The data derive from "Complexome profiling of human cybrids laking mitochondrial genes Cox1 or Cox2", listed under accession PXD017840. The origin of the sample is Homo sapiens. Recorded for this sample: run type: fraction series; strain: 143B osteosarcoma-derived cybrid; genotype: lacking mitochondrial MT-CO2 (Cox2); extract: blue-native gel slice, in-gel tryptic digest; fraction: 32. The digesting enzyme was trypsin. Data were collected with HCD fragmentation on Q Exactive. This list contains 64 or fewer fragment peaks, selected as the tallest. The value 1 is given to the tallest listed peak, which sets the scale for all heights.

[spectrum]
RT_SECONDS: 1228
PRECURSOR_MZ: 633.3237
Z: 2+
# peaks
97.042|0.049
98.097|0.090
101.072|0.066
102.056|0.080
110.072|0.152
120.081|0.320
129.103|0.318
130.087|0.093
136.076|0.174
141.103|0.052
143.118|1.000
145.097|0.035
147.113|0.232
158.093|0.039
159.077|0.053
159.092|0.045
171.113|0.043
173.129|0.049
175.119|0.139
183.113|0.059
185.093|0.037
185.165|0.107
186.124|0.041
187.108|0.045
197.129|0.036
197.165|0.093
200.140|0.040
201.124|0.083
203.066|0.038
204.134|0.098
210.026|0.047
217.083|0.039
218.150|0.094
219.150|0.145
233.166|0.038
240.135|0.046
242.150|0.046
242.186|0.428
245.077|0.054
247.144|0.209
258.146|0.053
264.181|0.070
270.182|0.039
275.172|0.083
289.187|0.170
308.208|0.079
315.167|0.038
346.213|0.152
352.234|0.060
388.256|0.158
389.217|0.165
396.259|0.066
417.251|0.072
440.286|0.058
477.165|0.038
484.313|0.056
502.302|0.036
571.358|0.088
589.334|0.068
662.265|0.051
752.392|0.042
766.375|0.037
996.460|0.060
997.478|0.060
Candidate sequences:
  [+57.0215]-LVDEYSLNAGK, probability 90%
Modified residues: carbamidomethylation on the N-terminus | Bond coverage: 9 of 10 | Source protein: Hexokinase-1 (HK1, P19367) | Measured neutral mass: 1264.633 Da | Residues whose order the peaks leave open: D3-E4
Labelled peaks: 102.056 immonium E, 129.103 y(1)-H2O, 130.087 y(1)-NH3, 136.076 immonium Y, 143.118 a(1), 147.113 y(1), 171.113 b(1), 186.124 y(2)-H2O, 187.108 y(2)-NH3, 204.134 y(2), 242.186 a(2), 258.146 y(3)-NH3, 270.182 b(2), 275.172 y(3), 315.167 internal SLN, 389.217 y(4), 502.302 y(5), 589.334 y(6), 752.392 y(7), 996.460 y(9)